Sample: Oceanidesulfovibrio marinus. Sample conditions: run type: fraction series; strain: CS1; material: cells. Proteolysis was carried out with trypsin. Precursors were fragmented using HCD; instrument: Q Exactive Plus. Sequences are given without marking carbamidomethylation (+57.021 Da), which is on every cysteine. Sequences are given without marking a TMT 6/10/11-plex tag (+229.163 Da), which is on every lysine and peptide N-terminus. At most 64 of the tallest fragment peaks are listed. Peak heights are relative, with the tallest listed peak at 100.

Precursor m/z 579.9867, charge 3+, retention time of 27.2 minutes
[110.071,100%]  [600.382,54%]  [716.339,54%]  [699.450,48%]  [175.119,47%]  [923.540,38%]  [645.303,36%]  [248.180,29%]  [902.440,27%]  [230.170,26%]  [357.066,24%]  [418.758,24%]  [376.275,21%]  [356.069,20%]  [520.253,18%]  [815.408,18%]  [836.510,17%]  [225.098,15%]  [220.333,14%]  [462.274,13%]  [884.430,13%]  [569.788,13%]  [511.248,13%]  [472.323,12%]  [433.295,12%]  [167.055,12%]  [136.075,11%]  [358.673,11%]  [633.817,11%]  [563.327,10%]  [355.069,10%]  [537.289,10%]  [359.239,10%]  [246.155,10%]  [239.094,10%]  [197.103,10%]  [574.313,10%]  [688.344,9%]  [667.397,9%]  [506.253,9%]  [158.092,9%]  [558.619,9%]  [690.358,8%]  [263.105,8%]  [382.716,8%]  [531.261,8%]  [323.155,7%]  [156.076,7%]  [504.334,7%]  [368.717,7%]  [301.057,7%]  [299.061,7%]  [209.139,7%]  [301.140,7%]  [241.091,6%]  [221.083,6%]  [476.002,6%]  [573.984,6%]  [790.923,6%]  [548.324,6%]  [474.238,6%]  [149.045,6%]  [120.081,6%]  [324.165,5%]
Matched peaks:
y1 +R: 175.119
y2 +A: 246.155
y3 +L: 359.239
y4 +L: 472.323
y5 +Q: 600.382
y6 +V: 699.450
y7 +H: 836.510
y7(2+): 418.758
y8 +S: 923.540
y8(2+): 462.274
b2 +DE: 474.238
b3 +G: 531.261
b4 +N: 645.303
b5 +A: 716.339
b6 +V: 815.408
b7 +S: 902.440
b8(2+) +H: 520.253
b9(2+) +V: 569.788
b10(2+) +Q: 633.817
b11(2+) +L: 690.358
y1-NH3: 158.092
b7-H2O: 884.430
b8-H2O(2+): 511.248
a5: 688.344
prec-H2O(3+): 573.984
prec-NH3(3+): 574.313
internal-SH-CO: 197.103
internal-SH: 225.098
internal-VSH: 324.165
immonium H: 110.071
cleaved tag: 230.170
Call: DEGNAVSHVQLLAR (confidence 0.99)
Modifications: only the fixed ones
Calculated mass: 1736.9372 Da
Error: +0.6 ppm
Explained intensity: 67%
Bond coverage: 12 of 13
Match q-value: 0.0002
Order not fixed by the main ion series: D1-E2